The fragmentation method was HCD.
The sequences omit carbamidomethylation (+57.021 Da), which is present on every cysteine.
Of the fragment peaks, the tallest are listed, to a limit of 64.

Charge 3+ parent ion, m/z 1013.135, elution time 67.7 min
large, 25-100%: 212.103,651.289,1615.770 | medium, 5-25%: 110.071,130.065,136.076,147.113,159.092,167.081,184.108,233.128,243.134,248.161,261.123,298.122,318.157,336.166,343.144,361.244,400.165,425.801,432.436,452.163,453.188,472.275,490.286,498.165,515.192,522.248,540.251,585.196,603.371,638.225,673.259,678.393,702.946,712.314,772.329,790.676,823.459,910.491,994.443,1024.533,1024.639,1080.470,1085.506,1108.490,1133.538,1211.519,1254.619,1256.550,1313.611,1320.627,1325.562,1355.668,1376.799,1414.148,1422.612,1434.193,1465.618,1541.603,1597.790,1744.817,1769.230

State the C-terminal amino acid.
Lysine, K.

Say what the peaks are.
y1 +K = 147.113, y2 +T = 248.161, y3 +I = 361.244, y4 +E = 490.286, y5 +L = 603.371, y7 +GY = 823.459, y8 +S = 910.491, y9 +N = 1024.533, y11 +TE = 1254.619, y12 +T = 1355.668, y14 +PY = 1615.770, y15 +E = 1744.817, y19^2+ = 1133.538, b2 +PN = 212.103, b3 +M = 343.144, b4 +G = 400.165, b5 +D = 515.192, b7 +SA = 673.259, b8 +V = 772.329, b13 = 1422.612, y4-18 = 472.275, b5-17 = 498.165, b6-17 = 585.196, a2 = 184.108, int. PY-28 = 233.128, int. LE = 243.134, int. PY = 261.123, int. PTH-18 = 318.157, int. PTH = 336.166, int. HWE = 453.188, int. PTHW = 522.248, int. PTHWE = 651.289, imm H = 110.071, imm Y = 136.076, imm W = 159.092

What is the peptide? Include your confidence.
PNMGDSAVPTHWEPYTTENSGYLEITK
How sure: 99%
Other candidates: nothing close

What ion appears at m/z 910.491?
m/z 910.491: y8, the last 8 residues (SGYLEITK), charge 1+.

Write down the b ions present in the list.
b2, b3, b4, b5, b7, b8 and b13.

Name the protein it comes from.
Bile salt-activated lipase (CEL, P19835), residues 497 to 523.